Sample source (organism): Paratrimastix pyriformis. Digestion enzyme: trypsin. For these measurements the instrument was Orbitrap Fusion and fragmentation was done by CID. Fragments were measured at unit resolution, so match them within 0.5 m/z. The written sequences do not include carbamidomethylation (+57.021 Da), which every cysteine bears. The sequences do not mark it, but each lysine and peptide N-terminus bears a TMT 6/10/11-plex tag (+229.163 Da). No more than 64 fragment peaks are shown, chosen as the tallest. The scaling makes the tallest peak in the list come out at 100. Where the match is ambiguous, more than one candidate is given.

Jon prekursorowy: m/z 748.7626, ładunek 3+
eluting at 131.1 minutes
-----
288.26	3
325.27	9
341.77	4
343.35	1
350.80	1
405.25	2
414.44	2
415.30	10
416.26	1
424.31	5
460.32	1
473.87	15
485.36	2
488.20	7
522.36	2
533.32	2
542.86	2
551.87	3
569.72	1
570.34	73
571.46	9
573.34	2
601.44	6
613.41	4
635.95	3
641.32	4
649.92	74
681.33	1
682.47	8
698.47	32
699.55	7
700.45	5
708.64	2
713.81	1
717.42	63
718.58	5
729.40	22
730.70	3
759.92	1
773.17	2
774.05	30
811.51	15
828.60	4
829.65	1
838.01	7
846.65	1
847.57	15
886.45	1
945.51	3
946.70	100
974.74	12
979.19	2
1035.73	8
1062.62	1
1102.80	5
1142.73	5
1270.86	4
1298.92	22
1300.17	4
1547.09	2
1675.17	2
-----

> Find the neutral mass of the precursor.
The m/z less the proton mass (1.00728), all multiplied by 3, is 2243.266 Da.

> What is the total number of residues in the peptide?
Number of residues: 18.

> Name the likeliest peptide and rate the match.
IAAQSFVPVQYIQPGQIR - 0.99

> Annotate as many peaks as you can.
288.26 y2
343.35 b1
414.44 b2
473.87 b7++
551.87 y9++
570.34 y5
571.46 y5 isotope
601.44 y10++
613.41 b4
635.95 b10++
649.92 y11++
682.47 b5-H2O
698.47 y6
717.42 b11++
774.05 b12++
811.51 y7
838.01 b13++
847.57 b6
946.70 b7
974.74 y8
1035.73 b17++
1102.80 y9
1142.73 b9
1270.86 b10
1298.92 y11